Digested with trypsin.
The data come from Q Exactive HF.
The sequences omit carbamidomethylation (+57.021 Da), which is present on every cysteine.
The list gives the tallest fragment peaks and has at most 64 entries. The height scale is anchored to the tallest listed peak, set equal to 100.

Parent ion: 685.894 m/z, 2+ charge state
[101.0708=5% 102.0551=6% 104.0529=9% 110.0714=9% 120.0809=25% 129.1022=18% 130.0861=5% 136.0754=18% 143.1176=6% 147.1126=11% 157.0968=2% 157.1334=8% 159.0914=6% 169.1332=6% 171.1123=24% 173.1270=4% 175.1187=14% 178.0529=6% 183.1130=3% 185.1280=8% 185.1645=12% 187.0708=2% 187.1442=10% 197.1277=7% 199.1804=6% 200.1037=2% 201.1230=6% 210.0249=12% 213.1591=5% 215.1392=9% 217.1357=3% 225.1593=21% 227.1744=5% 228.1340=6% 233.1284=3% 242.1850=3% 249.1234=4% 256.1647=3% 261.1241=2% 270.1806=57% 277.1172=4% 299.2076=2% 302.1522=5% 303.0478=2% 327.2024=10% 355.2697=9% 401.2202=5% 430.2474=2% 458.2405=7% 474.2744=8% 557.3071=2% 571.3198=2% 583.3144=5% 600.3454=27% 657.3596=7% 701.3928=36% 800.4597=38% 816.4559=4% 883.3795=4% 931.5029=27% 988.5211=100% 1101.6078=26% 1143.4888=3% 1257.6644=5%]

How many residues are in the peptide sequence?
13 residues long.

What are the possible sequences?
IGVIGMVTPNITR
Confidence in the match: confident, 99%

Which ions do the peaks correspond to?
imm(M) 104.0529; int. GV-CO 129.1022; a2 143.1176; int. GV 157.0968; b2 171.1123; int. VT-CO 173.1270; y1 175.1187; int. VT-H2O 183.1130; int. VI-CO 185.1645; int. IT-CO 187.1442; int. IT-H2O 197.1277; int. VT 201.1230; int. VI 213.1591; int. IT 215.1392; int. NI 228.1340; a3 242.1850; b3 270.1806; int. IGM 302.1522; int. GVIG 327.2024; int. VIGM 401.2202; y5-NH3 583.3144; y5 600.3454; y6 701.3928; y7 800.4597; y8 931.5029; y9 988.5211; y10 1101.6078

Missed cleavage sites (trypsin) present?
None.